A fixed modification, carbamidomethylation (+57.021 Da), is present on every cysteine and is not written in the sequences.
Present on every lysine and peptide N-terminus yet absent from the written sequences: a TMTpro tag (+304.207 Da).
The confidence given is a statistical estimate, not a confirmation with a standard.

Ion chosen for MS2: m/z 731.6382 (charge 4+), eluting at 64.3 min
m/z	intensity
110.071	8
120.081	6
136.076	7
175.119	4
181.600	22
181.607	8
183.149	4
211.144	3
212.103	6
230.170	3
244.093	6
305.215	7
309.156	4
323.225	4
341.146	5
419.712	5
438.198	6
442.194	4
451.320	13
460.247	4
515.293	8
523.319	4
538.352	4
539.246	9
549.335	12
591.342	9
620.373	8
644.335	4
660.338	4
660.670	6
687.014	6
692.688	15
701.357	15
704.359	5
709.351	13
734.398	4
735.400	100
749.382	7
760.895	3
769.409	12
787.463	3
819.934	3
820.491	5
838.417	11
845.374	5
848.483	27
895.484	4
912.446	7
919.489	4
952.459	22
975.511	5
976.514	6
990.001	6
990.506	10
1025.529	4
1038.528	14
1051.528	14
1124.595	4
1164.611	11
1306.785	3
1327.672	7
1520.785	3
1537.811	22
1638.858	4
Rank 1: PFADIPPNETPLYLVNHGESGPVR - near certain, 99%
Modifications: only the fixed ones | Formula: C127[13C]7H204N32[15N]2O39 | Matched intensity: 74% | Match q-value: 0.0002 | Protein match: SEC24 homolog D, COPII coat complex component (Sec24d, Q6NXL1) | Taxon: Mus musculus
Marked peaks: 110.071 is imm(H), 120.081 is imm(F), 136.076 is imm(Y), 175.119 is y1, 183.149 is internal IP-CO, 211.144 is internal IP, 212.103 is internal PN, 244.093 is internal NE, 305.215 is whole tag, 309.156 is internal PPN, 341.146 is internal PNE, 419.712 is y8++, 438.198 is internal PPNE, 442.194 is internal PNET, 515.293 is y5, 539.246 is internal PPNET, 549.335 is b2, 620.373 is b3, 644.335 is y6, 660.338 is y18+++, 660.670 is y18+++ iso1, 692.688 is y19+++, 701.357 is y7, 735.400 is b4, 760.895 is y14-NH3++, 769.409 is y14++, 819.934 is y15++, 820.491 is a5, 838.417 is y8, 848.483 is b5, 952.459 is y9, 990.001 is y18++, 990.506 is y18++ iso1, 1038.528 is y19++, 1051.528 is y10, 1164.611 is y11, 1327.672 is y12, 1520.785 is y14-NH3, 1537.811 is y14, 1638.858 is y15

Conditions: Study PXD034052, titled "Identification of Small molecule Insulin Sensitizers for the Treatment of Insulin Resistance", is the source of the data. Sample species: Mus musculus. Sample details: multiplex: pooled TMTpro-16plex channels of mixed experimental conditions. The protein sample was treated with trypsin for digestion. Spectra from Orbitrap Eclipse, fragmentation method HCD.